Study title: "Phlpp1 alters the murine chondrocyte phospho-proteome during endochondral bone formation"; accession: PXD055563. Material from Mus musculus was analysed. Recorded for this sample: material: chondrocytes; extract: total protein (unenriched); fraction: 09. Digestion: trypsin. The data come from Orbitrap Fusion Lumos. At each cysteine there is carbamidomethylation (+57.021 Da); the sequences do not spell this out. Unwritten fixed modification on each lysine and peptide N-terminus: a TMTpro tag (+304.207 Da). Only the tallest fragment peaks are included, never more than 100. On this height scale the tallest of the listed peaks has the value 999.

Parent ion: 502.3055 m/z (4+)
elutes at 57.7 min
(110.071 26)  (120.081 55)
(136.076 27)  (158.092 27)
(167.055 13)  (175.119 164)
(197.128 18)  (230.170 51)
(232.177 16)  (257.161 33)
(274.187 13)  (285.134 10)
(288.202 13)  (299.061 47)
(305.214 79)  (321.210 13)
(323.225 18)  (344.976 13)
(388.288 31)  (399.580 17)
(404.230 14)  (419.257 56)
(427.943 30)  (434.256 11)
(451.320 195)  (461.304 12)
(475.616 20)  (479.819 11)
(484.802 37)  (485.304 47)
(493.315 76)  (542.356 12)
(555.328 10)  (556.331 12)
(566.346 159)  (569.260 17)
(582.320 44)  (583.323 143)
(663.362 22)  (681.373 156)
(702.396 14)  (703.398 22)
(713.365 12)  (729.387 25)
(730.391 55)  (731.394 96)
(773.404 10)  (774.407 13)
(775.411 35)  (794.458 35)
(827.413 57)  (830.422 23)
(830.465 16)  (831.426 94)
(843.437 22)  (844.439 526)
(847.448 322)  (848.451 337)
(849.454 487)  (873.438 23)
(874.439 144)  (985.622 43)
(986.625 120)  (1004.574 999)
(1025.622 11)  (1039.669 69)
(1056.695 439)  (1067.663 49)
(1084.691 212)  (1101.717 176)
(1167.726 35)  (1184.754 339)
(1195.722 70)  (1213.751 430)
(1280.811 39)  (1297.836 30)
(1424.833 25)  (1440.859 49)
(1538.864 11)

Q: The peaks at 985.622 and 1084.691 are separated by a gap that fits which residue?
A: Delta = 99.069; match: valine (V) (residue mass 99.068).

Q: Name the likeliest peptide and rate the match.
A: RRPTLGVQLDDK (99%)

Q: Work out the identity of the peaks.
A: y1 +K 451.320; y2 +D 566.346; y3 +D 681.373; y4 +L 794.458; b6 985.622; b6 2+ 493.315; b7 +V 1084.691; b10 +QLD 1440.859; y3-H2O 663.362; b6-NH3 2+ 484.802; b7-NH3 1067.663; b8-NH3 1195.722; b11-NH3 1538.864; a7 1056.695; intact tag 305.214

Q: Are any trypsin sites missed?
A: Yes, 1: after R1.

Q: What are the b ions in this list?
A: b6, b7 and b10.